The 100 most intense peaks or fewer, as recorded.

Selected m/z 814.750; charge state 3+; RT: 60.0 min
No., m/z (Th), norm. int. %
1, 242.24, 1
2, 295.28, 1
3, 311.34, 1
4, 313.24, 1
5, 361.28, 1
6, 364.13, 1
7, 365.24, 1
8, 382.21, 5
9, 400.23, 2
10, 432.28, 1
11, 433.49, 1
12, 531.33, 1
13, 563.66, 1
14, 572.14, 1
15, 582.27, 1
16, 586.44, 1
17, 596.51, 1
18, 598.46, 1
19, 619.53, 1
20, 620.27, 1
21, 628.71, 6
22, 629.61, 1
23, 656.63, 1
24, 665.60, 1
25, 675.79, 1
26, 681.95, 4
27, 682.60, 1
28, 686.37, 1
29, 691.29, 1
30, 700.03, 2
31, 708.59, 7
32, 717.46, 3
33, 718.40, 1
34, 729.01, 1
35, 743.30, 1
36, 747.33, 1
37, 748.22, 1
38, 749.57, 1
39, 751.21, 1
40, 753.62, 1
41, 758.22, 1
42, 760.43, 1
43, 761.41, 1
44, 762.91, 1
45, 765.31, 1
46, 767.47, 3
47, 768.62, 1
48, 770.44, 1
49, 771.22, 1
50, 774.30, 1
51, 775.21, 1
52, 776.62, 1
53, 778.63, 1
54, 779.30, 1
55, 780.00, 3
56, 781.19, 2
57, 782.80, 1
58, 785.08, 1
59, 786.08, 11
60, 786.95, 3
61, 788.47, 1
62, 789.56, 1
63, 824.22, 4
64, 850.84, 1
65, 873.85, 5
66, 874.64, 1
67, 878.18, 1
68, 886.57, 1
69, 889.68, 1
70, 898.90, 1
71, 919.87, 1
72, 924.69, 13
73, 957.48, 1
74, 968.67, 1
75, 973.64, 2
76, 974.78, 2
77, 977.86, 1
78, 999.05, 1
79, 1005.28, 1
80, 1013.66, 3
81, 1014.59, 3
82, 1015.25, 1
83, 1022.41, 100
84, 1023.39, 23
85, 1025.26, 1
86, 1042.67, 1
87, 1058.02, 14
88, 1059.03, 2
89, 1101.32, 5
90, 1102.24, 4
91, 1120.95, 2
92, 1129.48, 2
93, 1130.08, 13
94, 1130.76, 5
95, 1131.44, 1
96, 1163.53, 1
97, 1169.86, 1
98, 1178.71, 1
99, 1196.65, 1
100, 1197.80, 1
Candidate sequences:
#1 AP(+15.99)GSAPVTVIYDNTNRPSNIPSR (0.40)
Precursor neutral mass: 2441.228 Da
Peak assignments: 382.21 b5-18, 400.23 b5, 628.71 y11^2+, 681.95 y18^3+, 767.47 y13^2+, 824.22 y14^2+, 873.85 y15^2+, 973.64 y17^2+, 1022.41 y18^2+, 1058.02 y19^2+, 1101.32 y20^2+, 1130.08 y21^2+

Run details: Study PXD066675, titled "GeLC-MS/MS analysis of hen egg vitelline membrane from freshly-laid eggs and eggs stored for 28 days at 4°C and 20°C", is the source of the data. Source species: Gallus gallus. The study asks how the proteome of the hen egg vitelline membrane changes during 28 days of egg storage at 4 °C and at 20 °C. Membranes from freshly laid eggs and from stored eggs were pooled (six pools of four eggs per condition) and analysed by label-free GeLC-MS/MS in technical triplicate. Recorded for this sample: strain: Lohmann Tradition laying hens; material: egg vitelline membrane; time: 0 days (freshly laid); treatment: none (freshly laid). Digestion: trypsin. Which instrument? LTQ Orbitrap Velos. Fragment masses are of low resolution, good to about 0.5 m/z.